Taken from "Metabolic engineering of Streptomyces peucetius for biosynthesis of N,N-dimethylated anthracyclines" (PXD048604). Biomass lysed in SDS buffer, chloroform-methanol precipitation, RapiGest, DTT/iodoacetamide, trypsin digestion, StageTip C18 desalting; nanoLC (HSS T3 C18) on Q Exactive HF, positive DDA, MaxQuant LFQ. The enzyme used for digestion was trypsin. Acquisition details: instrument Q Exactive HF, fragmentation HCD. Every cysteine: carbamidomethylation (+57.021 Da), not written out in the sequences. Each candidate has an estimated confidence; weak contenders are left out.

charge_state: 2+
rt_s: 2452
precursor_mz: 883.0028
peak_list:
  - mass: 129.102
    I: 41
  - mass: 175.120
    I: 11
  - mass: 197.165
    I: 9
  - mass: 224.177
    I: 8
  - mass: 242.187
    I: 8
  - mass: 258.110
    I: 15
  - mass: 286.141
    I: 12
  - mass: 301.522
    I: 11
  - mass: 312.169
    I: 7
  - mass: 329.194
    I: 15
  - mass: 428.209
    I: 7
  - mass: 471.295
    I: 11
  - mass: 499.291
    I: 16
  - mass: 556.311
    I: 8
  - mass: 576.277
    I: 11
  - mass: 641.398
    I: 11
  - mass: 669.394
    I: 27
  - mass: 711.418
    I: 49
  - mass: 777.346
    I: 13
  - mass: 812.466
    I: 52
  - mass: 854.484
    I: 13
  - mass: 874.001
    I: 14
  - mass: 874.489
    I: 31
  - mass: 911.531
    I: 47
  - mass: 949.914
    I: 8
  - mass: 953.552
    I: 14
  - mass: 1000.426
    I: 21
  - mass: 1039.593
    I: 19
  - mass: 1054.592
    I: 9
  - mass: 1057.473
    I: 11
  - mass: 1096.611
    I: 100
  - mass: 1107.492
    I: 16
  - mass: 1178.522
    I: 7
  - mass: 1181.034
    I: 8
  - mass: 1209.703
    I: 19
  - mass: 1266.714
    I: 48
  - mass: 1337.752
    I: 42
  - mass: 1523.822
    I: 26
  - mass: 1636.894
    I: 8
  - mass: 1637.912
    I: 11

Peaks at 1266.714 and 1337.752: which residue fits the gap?
For a gap of 71.038, the match is alanine (A), with residue mass 71.037.

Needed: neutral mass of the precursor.
The value is 1763.991 Da, the product of (m/z − 1.00728) and 2.

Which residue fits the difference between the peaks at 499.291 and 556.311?
Observed 57.020, residue mass 57.021, matched to glycine (G).

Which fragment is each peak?
175.12 y1
224.18 b2-H2O
242.19 b2
258.11 internal GEA
312.17 y3-NH3
329.19 y3
471.30 a5
499.29 b5
556.31 b6
641.40 a7
669.39 b7
711.42 y7
812.47 y8
854.48 b9
874.00 p-H2O^2
874.49 p-NH3^2
911.53 y9
953.55 b10
1039.59 y10
1054.59 b11
1096.61 y11
1209.70 y12
1266.71 y13
1337.75 y14
1523.82 y16
1636.89 y17

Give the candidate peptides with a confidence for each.
* KLGEAGLGQVTPATLGPR (prob. 99%)

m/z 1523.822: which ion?
Peak at m/z 1523.822, assigned y16: the last 16 residues (GEAGLGQVTPATLGPR), charge 1+.

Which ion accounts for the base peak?
The peak at m/z 1096.611 belongs to y11, i.e. the last 11 residues (GQVTPATLGPR), charge 1+.

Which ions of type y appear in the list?
y1, y3, y7, y8, y9, y10, y11, y12, y13, y14, y16 and y17.

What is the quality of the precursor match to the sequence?
From the calculated m/z, 883.0020, an error of +0.9 ppm follows.